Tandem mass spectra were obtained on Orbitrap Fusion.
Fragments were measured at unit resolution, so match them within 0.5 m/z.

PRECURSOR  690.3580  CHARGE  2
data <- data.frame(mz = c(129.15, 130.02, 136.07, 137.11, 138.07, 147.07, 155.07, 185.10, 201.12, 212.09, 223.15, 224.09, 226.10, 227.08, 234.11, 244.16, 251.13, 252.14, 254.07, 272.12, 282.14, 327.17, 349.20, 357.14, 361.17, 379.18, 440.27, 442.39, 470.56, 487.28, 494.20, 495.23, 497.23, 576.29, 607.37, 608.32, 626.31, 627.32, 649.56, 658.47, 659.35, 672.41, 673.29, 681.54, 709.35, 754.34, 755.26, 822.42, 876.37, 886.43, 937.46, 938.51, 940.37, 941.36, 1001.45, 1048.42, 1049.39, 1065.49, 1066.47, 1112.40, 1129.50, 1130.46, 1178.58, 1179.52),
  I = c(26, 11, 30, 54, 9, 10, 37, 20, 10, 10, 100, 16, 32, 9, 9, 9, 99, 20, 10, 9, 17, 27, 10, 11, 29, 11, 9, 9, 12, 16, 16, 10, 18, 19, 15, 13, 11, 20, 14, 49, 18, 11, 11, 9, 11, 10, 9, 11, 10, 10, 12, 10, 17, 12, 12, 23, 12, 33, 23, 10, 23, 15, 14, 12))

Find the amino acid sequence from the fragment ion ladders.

Precursor m/z 690.3580 at 2+ works out to 1378.701 Da neutral mass.

y fragments, read from the C-terminus, starting with one water and one proton (19.018):
y 155.07: +136.05 = a stretch of undetermined residues
y 226.10: +71.03 = A
y 327.17: +101.07 = T
y 440.27: +113.10 = L/I
y 497.23: +56.96 = G
y 626.31: +129.08 = E
y 886.43: +260.12 = a gap that may be E + M, or F + L/I, or L/I + M(+15.99), or P + Y (this step gives no order)
y 1001.45: +115.02 = D
y 1129.50: +128.05 = K/Q
Remainder from the last y ion to MH+: 250.21 = a gap that may be H + L/I, or S + Y (this step gives no order)

b ions, from the N-terminus, starting at a proton (1.007):
b2 251.13: +250.12 = a gap that may be H + L/I, or S + Y (this step gives no order)
b3 379.18: +128.05 = K/Q
b4 494.20: +115.02 = D
b5 607.37: +113.17 = L/I
b6 754.34: +146.97 = a mass that would fit F, or M(+15.99)
b 940.37: +186.03 = a gap that may be W, or A + D, or E + G, or S + V (this step gives no order)

What the steps support is (250.12 Da)(K/Q)DL(146.97 Da)EGLTA(136.05 Da); they leave the rest open. L is written for L/I.

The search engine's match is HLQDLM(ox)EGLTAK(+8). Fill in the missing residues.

250.12 = HL (calculated 250.143)
146.97 = M(ox) (calculated 147.035)
136.05 = K(+8) (calculated 136.109)
Whole peptide: calculated 1378.701 Da, measured 1378.701.

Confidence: 99%
Labelled peaks: 223.15 = a2; 251.13 = b2; 137.11 = y1-H2O; 155.07 = y1; 226.10 = y2; 361.17 = b3-H2O; 327.17 = y3; 1129.50 = y10; 497.23 = y5; 940.37 = b8; 494.20 = b4; 607.37 = b5; 1130.46 = y10 isotope; 1001.45 = y9; 941.36 = b8 isotope; 626.31 = y6; 379.18 = b3; 886.43 = y8; 754.34 = b6; 440.27 = y4; 681.54 = prec-H2O 2+